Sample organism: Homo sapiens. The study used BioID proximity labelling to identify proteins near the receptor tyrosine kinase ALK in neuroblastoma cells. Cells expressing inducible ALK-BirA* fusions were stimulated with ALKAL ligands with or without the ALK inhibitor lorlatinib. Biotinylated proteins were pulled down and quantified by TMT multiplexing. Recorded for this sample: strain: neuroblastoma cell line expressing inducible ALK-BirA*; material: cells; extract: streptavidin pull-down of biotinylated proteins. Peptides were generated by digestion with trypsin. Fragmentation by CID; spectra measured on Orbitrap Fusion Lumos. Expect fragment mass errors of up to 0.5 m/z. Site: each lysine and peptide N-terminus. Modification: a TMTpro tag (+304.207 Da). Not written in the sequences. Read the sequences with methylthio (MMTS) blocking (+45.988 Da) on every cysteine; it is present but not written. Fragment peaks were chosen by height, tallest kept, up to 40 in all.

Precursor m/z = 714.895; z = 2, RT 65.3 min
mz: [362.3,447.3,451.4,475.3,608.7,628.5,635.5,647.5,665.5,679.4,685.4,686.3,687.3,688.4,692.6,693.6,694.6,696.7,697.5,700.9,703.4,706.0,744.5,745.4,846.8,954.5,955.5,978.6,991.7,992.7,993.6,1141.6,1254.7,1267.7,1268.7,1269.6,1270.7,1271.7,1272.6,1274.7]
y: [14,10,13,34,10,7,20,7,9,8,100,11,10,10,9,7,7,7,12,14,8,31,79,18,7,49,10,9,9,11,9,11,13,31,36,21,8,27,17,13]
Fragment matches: y3 at 451.4, y5 at 685.4, y8 at 954.5, b1 at 362.3, b2 at 475.3, b5 at 744.5, b7 at 978.6, b8 at 1141.6, b9 at 1254.7, a2 at 447.3, precursor-18^2+ at 706.0, y5 M+1 at 686.3, b5 M+1 at 745.4, y8 M+1 at 955.5
Best hit: GLPGDSFYIR - 0.99
PTMs: only the fixed ones
Calculated mass: 1427.7734 Da
Cleavages seen: 6 of 9
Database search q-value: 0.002
Protein match: Disks large homolog 5 (DLG5, Q8TDM6)
Location: 1590-1599
Taxon: Homo sapiens
Observed mass: 1427.775 Da